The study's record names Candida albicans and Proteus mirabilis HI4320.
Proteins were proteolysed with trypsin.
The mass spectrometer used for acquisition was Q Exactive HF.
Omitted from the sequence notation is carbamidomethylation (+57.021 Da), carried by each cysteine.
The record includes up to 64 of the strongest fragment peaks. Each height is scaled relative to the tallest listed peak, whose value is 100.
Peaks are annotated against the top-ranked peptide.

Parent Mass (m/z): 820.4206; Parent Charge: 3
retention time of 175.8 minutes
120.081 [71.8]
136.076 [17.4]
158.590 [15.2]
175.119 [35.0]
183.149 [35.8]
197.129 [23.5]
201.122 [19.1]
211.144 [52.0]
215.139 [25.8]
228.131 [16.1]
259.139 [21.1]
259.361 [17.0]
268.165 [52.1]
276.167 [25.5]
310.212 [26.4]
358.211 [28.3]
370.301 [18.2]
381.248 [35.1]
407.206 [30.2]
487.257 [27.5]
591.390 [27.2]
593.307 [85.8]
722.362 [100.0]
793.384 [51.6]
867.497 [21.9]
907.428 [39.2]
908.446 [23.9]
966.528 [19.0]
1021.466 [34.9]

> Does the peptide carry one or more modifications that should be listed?
No.

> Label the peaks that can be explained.
120.081 = imm F | 175.119 = y1 | 183.149 = a2 | 197.129 = internal PV | 211.144 = b2 | 215.139 = internal TL | 259.139 = y2-NH3 | 268.165 = internal PVA | 276.167 = y2 | 310.212 = b3 | 358.211 = internal PLF | 381.248 = b4 | 407.206 = y3 | 487.257 = internal PLFE | 591.390 = b6 | 593.307 = y5 | 722.362 = y6 | 793.384 = y7 | 867.497 = b8 | 907.428 = y8 | 1021.466 = y9

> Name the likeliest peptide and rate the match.
- LPVAPLFETLEDLNNAESVMTR (confidence 99%)